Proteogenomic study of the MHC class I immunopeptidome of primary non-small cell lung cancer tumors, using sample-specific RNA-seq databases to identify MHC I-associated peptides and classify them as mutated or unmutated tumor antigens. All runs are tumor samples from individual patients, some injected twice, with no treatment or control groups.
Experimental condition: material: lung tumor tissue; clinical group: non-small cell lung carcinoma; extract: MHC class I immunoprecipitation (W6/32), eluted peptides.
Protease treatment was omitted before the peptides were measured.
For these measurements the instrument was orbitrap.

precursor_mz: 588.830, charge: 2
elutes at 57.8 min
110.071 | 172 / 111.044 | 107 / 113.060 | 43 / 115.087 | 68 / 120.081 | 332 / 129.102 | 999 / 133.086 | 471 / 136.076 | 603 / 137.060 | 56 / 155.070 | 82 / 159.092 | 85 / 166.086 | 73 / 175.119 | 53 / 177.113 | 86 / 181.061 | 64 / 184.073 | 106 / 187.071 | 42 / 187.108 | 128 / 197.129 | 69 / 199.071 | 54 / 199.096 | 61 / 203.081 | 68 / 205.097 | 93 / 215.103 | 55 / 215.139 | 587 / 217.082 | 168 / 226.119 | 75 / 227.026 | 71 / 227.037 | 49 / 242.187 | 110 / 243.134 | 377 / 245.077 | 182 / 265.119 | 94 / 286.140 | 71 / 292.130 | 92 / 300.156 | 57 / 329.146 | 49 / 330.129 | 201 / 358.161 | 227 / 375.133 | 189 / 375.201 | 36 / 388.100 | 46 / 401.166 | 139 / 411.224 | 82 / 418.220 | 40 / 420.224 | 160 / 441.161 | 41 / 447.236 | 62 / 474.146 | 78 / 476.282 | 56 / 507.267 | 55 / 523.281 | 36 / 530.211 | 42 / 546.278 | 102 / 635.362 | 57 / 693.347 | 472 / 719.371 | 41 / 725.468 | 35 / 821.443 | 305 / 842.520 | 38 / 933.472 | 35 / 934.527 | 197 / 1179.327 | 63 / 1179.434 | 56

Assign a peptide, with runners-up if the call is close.
IEIKFQGRW
Confidence: very high

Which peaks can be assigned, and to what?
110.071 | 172 n/a / 111.044 | 107 n/a / 113.060 | 43 n/a / 115.087 | 68 n/a / 120.081 | 332 imm(F) / 129.102 | 999 n/a / 133.086 | 471 n/a / 136.076 | 603 n/a / 137.060 | 56 n/a / 155.070 | 82 n/a / 159.092 | 85 imm(W) / 166.086 | 73 n/a / 175.119 | 53 n/a / 177.113 | 86 n/a / 181.061 | 64 n/a / 184.073 | 106 n/a / 187.071 | 42 n/a / 187.108 | 128 n/a / 197.129 | 69 n/a / 199.071 | 54 n/a / 199.096 | 61 n/a / 203.081 | 68 n/a / 205.097 | 93 y1 / 215.103 | 55 n/a / 215.139 | 587 a2 / 217.082 | 168 n/a / 226.119 | 75 n/a / 227.026 | 71 n/a / 227.037 | 49 n/a / 242.187 | 110 n/a / 243.134 | 377 b2 / 245.077 | 182 n/a / 265.119 | 94 n/a / 286.140 | 71 n/a / 292.130 | 92 n/a / 300.156 | 57 n/a / 329.146 | 49 n/a / 330.129 | 201 n/a / 358.161 | 227 n/a / 375.133 | 189 n/a / 375.201 | 36 n/a / 388.100 | 46 n/a / 401.166 | 139 n/a / 411.224 | 82 y6++ / 418.220 | 40 y3 / 420.224 | 160 n/a / 441.161 | 41 n/a / 447.236 | 62 n/a / 474.146 | 78 n/a / 476.282 | 56 n/a / 507.267 | 55 n/a / 523.281 | 36 y8-H2O++ / 530.211 | 42 n/a / 546.278 | 102 y4 / 635.362 | 57 n/a / 693.347 | 472 y5 / 719.371 | 41 n/a / 725.468 | 35 n/a / 821.443 | 305 y6 / 842.520 | 38 n/a / 933.472 | 35 n/a / 934.527 | 197 y7 / 1179.327 | 63 n/a / 1179.434 | 56 n/a
Probably co-isolated: IEDVDALKSW (2+), giving y2 292.130, b3 358.161, y3 420.224, y6 719.371, y8 933.472